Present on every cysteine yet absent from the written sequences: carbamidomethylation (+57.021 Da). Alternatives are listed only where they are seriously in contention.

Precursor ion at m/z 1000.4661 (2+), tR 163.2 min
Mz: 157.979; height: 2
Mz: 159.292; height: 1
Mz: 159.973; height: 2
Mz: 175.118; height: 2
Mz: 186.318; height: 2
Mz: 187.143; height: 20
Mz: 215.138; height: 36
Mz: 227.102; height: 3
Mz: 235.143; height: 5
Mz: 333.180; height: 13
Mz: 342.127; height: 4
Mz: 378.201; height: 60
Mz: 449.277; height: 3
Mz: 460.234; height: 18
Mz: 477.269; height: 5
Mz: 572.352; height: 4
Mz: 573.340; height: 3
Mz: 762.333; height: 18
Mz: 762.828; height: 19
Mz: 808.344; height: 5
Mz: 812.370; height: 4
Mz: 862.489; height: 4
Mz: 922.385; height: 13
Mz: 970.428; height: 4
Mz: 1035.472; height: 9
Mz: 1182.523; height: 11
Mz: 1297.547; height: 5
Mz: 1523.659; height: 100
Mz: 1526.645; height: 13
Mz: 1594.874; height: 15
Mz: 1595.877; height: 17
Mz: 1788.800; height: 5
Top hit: TLYVPEDFLNSCTPGMR
Estimated probability: 99%
Modifications: only the fixed ones | Theoretical neutral mass: 1998.9179 Da | Precursor mass error: -0.1 ppm | Bond coverage: 10 of 16 | From protein: DNA mismatch repair protein Msh6 (MSH6, P52701) | Location: 395-411 | Organism: Homo sapiens | Measured neutral mass: 1998.918 Da | Residues whose order the peaks leave open: T1-L2, P5-E6, S11-T13, P14-M16
Fragment ions:
- 175.118: y1
- 187.143: a2
- 215.138: b2
- 227.102: internal PE
- 342.127: internal PED
- 378.201: b3
- 449.277: a4
- 460.234: y4
- 477.269: b4
- 762.333: y13^2
- 762.828: y13^2 13C
- 808.344: y7
- 922.385: y8
- 1035.472: y9
- 1182.523: y10
- 1297.547: y11
- 1523.659: y13

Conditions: Source species: Homo sapiens. Experimental condition: strain: K562; treatment: none (nuclear proteome); extract: nuclear extract, FASP digest; method: label-free, SAX fractionation; fraction: SAX pH 5. Note that fragmentation was by HCD.